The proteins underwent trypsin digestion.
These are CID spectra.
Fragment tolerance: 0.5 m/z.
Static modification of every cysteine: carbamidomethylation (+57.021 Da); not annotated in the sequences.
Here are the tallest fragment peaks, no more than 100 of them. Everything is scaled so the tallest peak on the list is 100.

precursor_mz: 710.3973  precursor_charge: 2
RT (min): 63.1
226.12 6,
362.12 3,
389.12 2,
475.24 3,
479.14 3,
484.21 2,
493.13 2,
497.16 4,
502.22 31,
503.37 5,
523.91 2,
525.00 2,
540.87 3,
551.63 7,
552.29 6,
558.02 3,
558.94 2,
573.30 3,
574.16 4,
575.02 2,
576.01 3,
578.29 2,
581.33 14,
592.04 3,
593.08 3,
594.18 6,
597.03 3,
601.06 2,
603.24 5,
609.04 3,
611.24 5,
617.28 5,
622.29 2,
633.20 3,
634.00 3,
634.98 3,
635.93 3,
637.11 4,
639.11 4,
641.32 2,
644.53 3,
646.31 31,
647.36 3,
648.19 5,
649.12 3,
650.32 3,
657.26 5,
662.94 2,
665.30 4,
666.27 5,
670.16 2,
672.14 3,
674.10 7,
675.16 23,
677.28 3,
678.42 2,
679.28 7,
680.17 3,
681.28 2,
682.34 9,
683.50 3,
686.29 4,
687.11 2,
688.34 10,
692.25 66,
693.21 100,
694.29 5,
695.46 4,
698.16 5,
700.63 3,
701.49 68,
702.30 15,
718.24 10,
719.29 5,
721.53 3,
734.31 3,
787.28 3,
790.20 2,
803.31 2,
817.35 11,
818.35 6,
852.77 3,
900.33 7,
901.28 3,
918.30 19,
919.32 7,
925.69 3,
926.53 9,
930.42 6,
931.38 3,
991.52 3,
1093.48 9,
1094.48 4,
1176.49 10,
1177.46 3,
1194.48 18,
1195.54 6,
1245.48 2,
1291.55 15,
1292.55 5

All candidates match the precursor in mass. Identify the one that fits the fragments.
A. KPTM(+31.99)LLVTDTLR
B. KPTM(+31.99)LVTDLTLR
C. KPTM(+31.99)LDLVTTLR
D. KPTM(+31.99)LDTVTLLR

B, i.e. KPTM(+31.99)LVTDLTLR.

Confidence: fairly confident, 90%
Ion assignments: y3 389.12; y4 502.22; y5 617.28; y6 718.24; y7 817.35; y8 930.42; y9 1093.48; y10 1194.48; y11 1291.55; y11²⁺ 646.31; b2 226.12; b5 603.24; b7 803.31; b8 918.30; b11 1245.48; y4-H2O 484.21; y10-H2O 1176.49; b8-H2O 900.33; precursor-H2O²⁺ 701.49; y4 iso1 503.37; y6 iso1 719.29; y7 iso1 818.35; b8 iso1 919.32; y8 iso1 931.38; y9 iso1 1094.48; y10 iso1 1195.54; y11 iso1 1292.55